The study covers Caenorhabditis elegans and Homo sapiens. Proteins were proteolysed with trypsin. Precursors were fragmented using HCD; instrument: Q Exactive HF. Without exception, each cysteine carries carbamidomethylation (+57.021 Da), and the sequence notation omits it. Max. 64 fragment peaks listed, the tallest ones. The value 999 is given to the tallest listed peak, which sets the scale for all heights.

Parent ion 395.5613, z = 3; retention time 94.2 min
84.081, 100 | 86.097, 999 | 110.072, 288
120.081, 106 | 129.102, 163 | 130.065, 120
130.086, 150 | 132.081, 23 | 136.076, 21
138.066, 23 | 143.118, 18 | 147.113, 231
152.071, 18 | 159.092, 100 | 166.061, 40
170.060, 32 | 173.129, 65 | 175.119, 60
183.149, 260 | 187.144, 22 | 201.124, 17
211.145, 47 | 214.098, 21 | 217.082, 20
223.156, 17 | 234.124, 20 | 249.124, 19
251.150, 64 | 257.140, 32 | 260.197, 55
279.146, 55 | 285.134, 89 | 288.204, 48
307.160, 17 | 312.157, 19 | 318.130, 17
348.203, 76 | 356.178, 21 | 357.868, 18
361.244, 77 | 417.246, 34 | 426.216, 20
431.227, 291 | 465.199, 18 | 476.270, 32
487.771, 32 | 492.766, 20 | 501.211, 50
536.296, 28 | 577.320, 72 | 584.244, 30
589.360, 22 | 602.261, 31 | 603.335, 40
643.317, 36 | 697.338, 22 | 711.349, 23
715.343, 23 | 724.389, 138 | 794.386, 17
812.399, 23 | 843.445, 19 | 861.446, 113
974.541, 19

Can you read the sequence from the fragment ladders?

Precursor at m/z 395.5613 and 3+, hence neutral mass 1183.662 Da.

Series: y; read from: C-terminus; start: water plus a proton (19.018):
y1 147.113: +128.095 = K
y2 260.197: +113.084 = L/I
y3 361.244: +101.047 = T
y4 476.270: +115.026 = D
y5 577.320: +101.050 = T
y6 724.389: +147.069 = F
y7 861.446: +137.057 = H
Subtract the last y ion from the whole peptide (MH+): 323.22 = a gap (residues unknown)

These singly charged ions give only part of the sequence: (323.22 Da)HFTDTLK. Mass does not tell L from I, so L stands for either.

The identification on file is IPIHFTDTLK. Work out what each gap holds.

- IPI: calculated 323.221, observed 323.22
Its calculated mass is 1183.660 Da, and the precursor gives 1183.662.

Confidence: 0.99
Matched peaks: 86.097 [imm. L/I]; 431.227 [y7^2+]; 110.072 [imm. H]; 183.149 [a2]; 147.113 [y1]; 129.102 [y1-H2O]; 130.086 [y1-NH3]; 724.389 [y6]; 861.446 [y7]; 120.081 [imm. F]; 84.081 [imm. K-NH3]; 285.134 [int HF]; 361.244 [y3]; 348.203 [int PIH]; 577.320 [y5]; 251.150 [int IH]; 260.197 [y2]; 501.211 [int HFTD]; 211.145 [b2]; 257.140 [int HF-CO]; 476.270 [y4]; 487.771 [y8^2+]; 536.296 [y9^2+]; 711.349 [int PIHFTD]; 217.082 [int TD]; 843.445 [y7-H2O]; 249.124 [int FT]; 357.868 [y9^3+]; 465.199 [int FTDT]; 318.130 [int TDT]; 223.156 [int IH-CO]